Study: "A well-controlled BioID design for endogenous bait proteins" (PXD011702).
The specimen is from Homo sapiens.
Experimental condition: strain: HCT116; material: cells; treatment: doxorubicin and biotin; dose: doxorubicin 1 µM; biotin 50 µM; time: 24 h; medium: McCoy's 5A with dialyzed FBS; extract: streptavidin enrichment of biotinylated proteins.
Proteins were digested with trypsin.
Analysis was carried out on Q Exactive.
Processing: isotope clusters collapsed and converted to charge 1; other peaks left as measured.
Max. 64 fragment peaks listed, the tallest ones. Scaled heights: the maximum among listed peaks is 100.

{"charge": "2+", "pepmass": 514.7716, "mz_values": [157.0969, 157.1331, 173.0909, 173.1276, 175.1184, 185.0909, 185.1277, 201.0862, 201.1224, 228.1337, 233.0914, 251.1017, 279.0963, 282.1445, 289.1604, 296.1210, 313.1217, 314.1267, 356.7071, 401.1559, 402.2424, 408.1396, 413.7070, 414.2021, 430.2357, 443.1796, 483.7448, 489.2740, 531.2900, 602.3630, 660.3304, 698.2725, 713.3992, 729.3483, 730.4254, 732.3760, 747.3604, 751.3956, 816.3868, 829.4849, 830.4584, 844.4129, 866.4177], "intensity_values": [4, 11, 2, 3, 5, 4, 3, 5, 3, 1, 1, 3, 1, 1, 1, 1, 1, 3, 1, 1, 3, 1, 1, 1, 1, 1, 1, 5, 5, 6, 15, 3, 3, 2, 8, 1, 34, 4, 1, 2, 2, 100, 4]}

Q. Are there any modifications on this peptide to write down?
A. No, there is none to report.

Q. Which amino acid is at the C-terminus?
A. Arginine, written R.

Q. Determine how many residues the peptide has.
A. It contains 9 residues.

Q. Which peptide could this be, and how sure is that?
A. ALPSEELNR (prob. 0.99)

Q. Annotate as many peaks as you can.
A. 175.1184 -> y1 | 289.1604 -> y2 | 402.2424 -> y3 | 531.2900 -> y4 | 660.3304 -> y5 | 747.3604 -> y6 | 844.4129 -> y7 | 185.1277 -> b2 | 729.3483 -> y6-H2O | 413.7070 -> y7-H2O^2 | 157.1331 -> a2 | 157.0969 -> int(PS-CO) | 185.0909 -> int(PS) | 228.1337 -> int(LN)

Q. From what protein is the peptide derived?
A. Eukaryotic translation initiation factor 4 gamma 1 (EIF4G1, Q04637), residues 1437 to 1445.

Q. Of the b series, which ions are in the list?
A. b2.

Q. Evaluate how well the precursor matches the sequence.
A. The computed m/z is 514.7722; the error is therefore -1.1 ppm.

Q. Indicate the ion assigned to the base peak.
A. The ion y7 gives the peak at m/z 844.4129; it corresponds to the last 7 residues (PSEELNR), charge 1+.